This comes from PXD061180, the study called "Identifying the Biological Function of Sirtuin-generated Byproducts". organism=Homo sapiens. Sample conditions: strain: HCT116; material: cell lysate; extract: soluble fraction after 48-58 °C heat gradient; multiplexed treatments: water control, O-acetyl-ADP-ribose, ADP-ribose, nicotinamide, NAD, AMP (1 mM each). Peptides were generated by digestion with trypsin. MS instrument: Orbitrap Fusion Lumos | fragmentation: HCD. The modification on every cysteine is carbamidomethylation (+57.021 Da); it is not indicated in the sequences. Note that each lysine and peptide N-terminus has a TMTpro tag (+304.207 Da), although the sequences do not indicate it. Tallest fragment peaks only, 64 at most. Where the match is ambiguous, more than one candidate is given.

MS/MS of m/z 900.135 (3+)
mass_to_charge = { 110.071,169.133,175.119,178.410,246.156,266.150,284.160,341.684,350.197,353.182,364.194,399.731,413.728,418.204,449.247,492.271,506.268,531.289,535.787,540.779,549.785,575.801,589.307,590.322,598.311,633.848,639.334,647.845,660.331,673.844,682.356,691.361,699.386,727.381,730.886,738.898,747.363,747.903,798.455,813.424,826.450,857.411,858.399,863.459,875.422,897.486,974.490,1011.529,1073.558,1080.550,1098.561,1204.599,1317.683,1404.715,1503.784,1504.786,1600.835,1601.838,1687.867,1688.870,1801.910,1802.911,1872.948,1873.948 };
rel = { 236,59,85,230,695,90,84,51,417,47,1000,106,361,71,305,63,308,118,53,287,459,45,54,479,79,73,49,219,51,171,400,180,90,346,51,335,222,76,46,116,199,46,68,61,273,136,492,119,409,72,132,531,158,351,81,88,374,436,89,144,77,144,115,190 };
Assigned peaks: Imm-H 110.071; y1 175.119; y2 246.156; y5++ 266.150; SPV internal 284.160; b4++ 364.194; b5++ 413.728; y4 418.204; b6++ 449.247; b7++ 506.268; y5 531.289; b8-H2O++ 540.779; b8++ 549.785; b9-H2O++ 589.307; b3 590.322; b9++ 598.311; b10-NH3++ 639.334; b10++ 647.845; y6 660.331; b11-H2O++ 682.356; b11++ 691.361; a4 699.386; b4 727.381; b12-H2O++ 738.898; y7 747.363; b12++ 747.903; a5 798.455; b13++ 813.424; b5 826.450; y8-H2O 857.411; y8-NH3 858.399; y8 875.422; b6 897.486; y9 974.490; b7 1011.529; y10 1073.558; b8-H2O 1080.550; b8 1098.561; y11 1204.599; y12 1317.683; y13 1404.715; y14 1503.784; y14 iso1 1504.786; y15 1600.835; y15 iso1 1601.838; y16 1687.867; y16 iso1 1688.870; y17 1801.910; y17 iso1 1802.911; y18 1872.948; y18 iso1 1873.948
Call: NGNHVANSPVSIMVVQSEIGDAR (confidence 0.99)
Monoisotopic mass: 2697.3829 Da; Explained intensity: 89%; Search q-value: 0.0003; Source protein: Filamin-B (FLNB, O75369); Organism: Homo sapiens; Precursor neutral mass: 2697.383 Da; Residues the ladder does not order: N1-N3, G20-D21